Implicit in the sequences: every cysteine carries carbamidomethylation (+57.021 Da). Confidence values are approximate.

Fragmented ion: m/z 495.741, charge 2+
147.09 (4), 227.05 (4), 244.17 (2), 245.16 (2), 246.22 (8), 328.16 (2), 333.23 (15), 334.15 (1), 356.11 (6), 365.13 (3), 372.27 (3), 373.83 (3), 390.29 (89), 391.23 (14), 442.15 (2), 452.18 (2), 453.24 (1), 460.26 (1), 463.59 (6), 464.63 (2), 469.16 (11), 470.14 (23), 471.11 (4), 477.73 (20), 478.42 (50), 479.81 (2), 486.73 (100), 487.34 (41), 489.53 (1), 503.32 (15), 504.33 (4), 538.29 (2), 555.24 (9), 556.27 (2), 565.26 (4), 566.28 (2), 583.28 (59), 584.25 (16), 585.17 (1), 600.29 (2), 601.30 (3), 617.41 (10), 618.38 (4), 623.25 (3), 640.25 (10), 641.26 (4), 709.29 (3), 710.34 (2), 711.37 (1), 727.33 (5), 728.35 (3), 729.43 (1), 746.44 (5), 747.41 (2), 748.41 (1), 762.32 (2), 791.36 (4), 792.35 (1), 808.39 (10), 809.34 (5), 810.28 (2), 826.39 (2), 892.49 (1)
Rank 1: EDENLGSVK (prob. 99%)
Mods: none
Molecular formula: C40H67N11O18
Intensity explained: 63%
Neutral mass: 989.467 Da
Ions assigned:
- 147.09: y1
- 246.22: y2
- 333.23: y3
- 390.29: y4
- 503.32: y5
- 617.41: y6
- 746.44: y7
- 373.83: y7²⁺
- 601.30: b5
- 372.27: y4-H2O
- 227.05: b2-H2O
- 356.11: b3-H2O
- 470.14: b4-H2O
- 583.28: b5-H2O
- 640.25: b6-H2O
- 727.33: b7-H2O
- 826.39: b8-H2O
- 486.73: precursor-H2O²⁺
- 391.23: y4+i
- 504.33: y5+i
- 618.38: y6+i
- 747.41: y7+i

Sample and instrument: Sample details: run type: standard; material: synthetic tryptic peptide pool. MS instrument: Orbitrap Fusion ETD | fragmentation: CID. Fragment m/z values are accurate only to about 0.5. Sample: chemically synthesised peptides.